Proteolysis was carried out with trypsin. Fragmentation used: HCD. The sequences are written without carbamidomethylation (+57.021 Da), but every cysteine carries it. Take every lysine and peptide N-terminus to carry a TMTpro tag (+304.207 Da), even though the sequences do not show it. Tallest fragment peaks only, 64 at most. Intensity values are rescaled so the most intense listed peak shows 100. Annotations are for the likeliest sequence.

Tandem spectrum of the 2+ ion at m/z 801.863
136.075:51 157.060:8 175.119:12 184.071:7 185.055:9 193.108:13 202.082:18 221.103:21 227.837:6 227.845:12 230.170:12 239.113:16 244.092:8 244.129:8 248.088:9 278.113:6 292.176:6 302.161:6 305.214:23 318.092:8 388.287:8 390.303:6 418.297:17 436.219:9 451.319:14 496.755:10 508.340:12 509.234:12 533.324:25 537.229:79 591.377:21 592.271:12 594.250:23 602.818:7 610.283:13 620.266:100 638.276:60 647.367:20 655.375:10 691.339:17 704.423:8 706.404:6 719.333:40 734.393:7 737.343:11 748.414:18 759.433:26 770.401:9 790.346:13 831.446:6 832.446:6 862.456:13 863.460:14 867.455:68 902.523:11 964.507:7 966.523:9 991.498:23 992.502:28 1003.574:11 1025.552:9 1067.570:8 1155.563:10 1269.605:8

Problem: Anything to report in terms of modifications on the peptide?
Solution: Modifications to report: none.

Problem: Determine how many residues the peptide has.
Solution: 11 amino acid residues.

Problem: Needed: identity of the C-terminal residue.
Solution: Aspartate, symbol D.

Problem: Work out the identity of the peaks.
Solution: 248.088 y2 +ND; 418.297 b1 +L; 533.324 b2 +D; 647.367 b3 +N; 748.414 b4 +T; 862.456 b5 +N; 991.498 b6 +E; 318.092 y3-NH3; 390.303 a1; 136.075 immonium Y; 305.214 tag ion; 863.460 b5 13C; 992.502 b6 13C

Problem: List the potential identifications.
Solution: LDNTNEYNSND
Estimated probability: 99%

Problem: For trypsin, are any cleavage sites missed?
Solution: Missed sites: 0.

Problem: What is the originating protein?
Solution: LINE-1 type transposase domain-containing protein 1 (L1TD1, Q5T7N2), residues 146 to 156.

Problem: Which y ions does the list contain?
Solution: y2.

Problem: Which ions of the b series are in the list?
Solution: b1, b2, b3, b4, b5 and b6.